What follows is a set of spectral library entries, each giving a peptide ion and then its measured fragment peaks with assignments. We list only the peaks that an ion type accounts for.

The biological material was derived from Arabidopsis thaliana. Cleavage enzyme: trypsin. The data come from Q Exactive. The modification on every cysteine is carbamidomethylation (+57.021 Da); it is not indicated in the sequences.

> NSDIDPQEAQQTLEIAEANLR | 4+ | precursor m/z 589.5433
430.194 11 b4
454.235 5 int(IDPQ)
473.288 36 y4
545.222 29 b5
554.262 6 int(PQEAQ)
584.323 5 y5-H2O
602.329 60 y5
620.338 4 y11-H2O^2+
642.273 2 b6
655.356 4 y6-H2O
673.366 100 y6
682.319 5 int(PQEAQQ)
684.373 8 y12-H2O^2+
753.312 5 b7-NH3
770.328 14 b7
786.453 53 y7
881.358 5 b8-H2O
897.483 10 y8-H2O
899.375 13 b8
915.495 63 y8
953.393 4 b9-NH3
970.416 7 b9
1028.577 23 y9
1098.478 5 b10
1129.625 21 y10
1257.682 10 y11
1309.565 7 b12-H2O
Confidence: very strong, 99%